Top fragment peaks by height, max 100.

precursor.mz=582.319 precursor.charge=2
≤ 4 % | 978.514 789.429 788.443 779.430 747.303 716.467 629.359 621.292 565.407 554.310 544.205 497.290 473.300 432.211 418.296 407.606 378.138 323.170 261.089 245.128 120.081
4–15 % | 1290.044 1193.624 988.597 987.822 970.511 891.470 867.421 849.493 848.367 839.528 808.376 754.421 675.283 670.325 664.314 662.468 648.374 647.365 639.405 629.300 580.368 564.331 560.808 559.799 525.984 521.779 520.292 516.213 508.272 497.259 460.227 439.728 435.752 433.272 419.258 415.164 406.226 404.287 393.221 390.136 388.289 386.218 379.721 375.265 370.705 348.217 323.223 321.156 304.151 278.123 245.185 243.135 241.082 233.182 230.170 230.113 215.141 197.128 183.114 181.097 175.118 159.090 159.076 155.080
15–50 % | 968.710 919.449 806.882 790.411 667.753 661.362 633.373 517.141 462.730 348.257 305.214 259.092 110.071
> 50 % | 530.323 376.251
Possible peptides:
1. [+304.2071]-APGMEELI (very likely)
Modifications: a TMTpro tag on the N-terminus | Share of listed intensity explained: 36% | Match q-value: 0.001 | Protein: Tight junction protein 2 (TJP2, Q9UDY2) | Peptide ends: one end was not made by the enzyme
Labelled peaks:
- 376.251: b1
- 530.323: b3
- 919.449: b6
- 661.362: b4
- 790.411: b5
- 348.257: a1
- 633.373: a4
- 305.214: cleaved tag
- 245.185: y2
- 415.164: internal-PGME
- 544.205: internal-PGMEE
- 473.300: b2

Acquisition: Species of origin: Homo sapiens. Sample details: run type: fraction series; material: spinal cord tissue; extract: high-pH reversed-phase peptide fraction; fraction: 55. The digestion used trypsin. Data were collected with HCD fragmentation on Orbitrap Astral.